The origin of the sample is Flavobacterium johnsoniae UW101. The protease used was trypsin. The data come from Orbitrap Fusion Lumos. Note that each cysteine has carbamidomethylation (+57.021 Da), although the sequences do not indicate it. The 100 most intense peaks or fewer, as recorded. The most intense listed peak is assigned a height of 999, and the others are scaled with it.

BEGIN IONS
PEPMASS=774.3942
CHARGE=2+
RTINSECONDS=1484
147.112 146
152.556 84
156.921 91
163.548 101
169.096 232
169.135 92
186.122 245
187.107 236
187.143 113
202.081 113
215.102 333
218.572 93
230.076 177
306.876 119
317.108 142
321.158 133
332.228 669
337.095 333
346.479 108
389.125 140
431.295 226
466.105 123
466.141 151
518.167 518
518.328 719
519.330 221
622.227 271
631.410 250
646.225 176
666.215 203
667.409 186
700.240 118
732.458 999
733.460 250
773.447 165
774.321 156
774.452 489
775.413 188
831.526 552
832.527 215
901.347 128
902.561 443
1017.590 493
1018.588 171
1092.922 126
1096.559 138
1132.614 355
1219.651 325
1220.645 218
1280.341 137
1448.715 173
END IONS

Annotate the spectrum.
y1 +K 147.112, y3 +GK 332.228, y4 +V 431.295, y5 +S 518.328, y6 +I 631.410, y7 +T 732.458, y8 +V 831.526, y9 +A 902.561, y10 +D 1017.590, y11 +D 1132.614, y12 +S 1219.651, y14 +DN 1448.715, b2 +VD 215.102, b6 646.225, b7-NH3 700.240, a2 187.107, internal GK 186.122, internal NS 202.081, internal DN 230.076, internal DNS 317.108, internal SDDA 389.125, y5 13C 519.330, y7 13C 733.460, y8 13C 832.527, y10 13C 1018.588, y12 13C 1220.645

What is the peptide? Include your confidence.
1. VDNSDDAVTISVGKK: 0.99

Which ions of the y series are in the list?
y1, y3, y4, y5, y6, y7, y8, y9, y10, y11, y12 and y14.

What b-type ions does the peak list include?
b2 and b6.

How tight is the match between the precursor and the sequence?
Computed m/z 774.3992, giving -6.5 ppm error.

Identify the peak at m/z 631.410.
Peak at m/z 631.410, assigned y6: the last 6 residues (ISVGKK), charge 1+.